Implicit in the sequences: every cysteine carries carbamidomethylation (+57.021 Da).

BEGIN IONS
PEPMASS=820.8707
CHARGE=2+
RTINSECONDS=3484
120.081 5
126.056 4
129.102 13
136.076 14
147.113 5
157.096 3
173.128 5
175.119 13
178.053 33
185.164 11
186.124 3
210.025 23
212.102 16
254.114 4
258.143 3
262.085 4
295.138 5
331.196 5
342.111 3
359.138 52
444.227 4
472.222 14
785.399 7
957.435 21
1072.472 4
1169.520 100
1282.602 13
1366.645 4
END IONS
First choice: PNM[+15.9949]IPDGDFNSYVR (confidence 0.99)
Modified residues: oxidation on M3
Calculated monoisotopic mass: 1639.7301 Da
Error: -2.0 ppm
Explained intensity: 70%
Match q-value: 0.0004
Peptide ends: one end was not made by the enzyme
Peak annotations: 120.081 = immonium F; 136.076 = immonium Y; 175.119 = y_1; 212.102 = b_2; 262.085 = int. NM[+15.9949]; 295.138 = b_3-CH4SO; 342.111 = b_3-NH3; 359.138 = b_3; 444.227 = a_4; 472.222 = b_4; 785.399 = y_6; 957.435 = y_8; 1072.472 = y_9; 1169.520 = y_10; 1282.602 = y_11

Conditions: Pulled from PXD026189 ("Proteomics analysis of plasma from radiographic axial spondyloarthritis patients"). Species of origin: Homo sapiens. Plasma proteomics of biologic-naive axial spondyloarthritis patients before and during treatment with the TNF inhibitor adalimumab, sampled at baseline, day 3-5, week 2 and week 14. Patients were classified as responders or non-responders by ASAS20 at week 14 to find markers of treatment effect and response. Conditions of this sample: material: depleted plasma; treatment: adalimumab; clinical group: axial spondyloarthritis, non-responder. The peptides come from proteins digested with trypsin. MS/MS acquired on Q Exactive HF.